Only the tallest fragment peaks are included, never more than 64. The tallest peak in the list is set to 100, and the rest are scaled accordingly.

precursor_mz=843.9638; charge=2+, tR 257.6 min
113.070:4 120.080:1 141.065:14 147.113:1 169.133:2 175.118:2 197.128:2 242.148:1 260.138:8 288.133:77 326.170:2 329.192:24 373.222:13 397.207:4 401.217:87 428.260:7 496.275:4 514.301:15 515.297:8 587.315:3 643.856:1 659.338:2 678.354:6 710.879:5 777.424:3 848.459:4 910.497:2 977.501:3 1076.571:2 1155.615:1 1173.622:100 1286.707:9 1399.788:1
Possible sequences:
  (carb)-PFLLPVEAVYSVPGR 0.99
Chemical formula: C80H123N19O21
Error: -0.6 ppm
Backbone bonds with an ion: 13 of 14
Precursor neutral mass: 1685.913 Da
Order taken from the database: P13-G14
Peak assignments:
- 113.070: a1
- 120.080: immonium F
- 141.065: b1
- 169.133: int PV-CO
- 175.118: y1
- 197.128: int PV
- 260.138: a2
- 288.133: b2
- 326.170: int PVE
- 329.192: y3
- 373.222: a3
- 397.207: int PVEA
- 401.217: b3
- 428.260: y4
- 496.275: int PVEAV
- 514.301: b4
- 515.297: y5
- 587.315: y11^2
- 643.856: y12^2
- 659.338: int PVEAVY
- 678.354: y6
- 777.424: y7
- 848.459: y8
- 910.497: b8
- 977.501: y9
- 1076.571: y10
- 1155.615: y11-H2O
- 1173.622: y11
- 1286.707: y12
- 1399.788: y13

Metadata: The sample analysed here came from Homo sapiens. Cleavage enzyme: trypsin. Fragmentation method: HCD.